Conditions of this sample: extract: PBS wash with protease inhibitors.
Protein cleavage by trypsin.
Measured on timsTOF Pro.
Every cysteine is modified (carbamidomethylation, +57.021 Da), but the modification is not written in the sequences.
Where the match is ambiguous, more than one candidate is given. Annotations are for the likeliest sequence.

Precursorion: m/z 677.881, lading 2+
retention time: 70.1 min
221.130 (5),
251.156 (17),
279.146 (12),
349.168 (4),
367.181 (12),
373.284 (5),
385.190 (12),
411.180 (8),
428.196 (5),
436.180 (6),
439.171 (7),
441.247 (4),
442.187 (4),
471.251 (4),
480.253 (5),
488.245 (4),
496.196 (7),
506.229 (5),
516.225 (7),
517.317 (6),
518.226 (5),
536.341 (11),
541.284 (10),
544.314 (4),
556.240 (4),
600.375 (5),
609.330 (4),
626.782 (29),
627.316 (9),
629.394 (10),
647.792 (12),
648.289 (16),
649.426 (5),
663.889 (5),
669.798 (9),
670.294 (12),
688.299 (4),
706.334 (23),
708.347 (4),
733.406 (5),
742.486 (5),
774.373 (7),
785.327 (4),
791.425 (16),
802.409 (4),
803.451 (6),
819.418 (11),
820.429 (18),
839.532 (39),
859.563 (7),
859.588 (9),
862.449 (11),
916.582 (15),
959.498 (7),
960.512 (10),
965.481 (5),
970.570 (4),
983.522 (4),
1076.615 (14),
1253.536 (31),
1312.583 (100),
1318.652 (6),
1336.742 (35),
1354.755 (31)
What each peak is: 373.284 is y3 +LLK; 536.341 is y4 +Y; 649.426 is y5 +L; 859.563 is y7 +PL; 916.582 is y8 +G; 1076.615 is y9 +C; 279.146 is b2 +[Formyl]-HL; 439.171 is b3 +C; 496.196 is b4 +G; 706.334 is b6 +PL; 819.418 is b7 +L; 411.180 is a3; 791.425 is a7; 1354.755 is parent
Candidate peptides:
1. [Formyl]-HLCGPLLYLLK	85%
PTMs: formylation on the N-terminus; Theoretical neutral mass: 1353.7479 Da; Share of listed intensity explained: 24%; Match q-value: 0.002; Order not fixed by the main ion series: H1-L2, P5-L6, L9-K11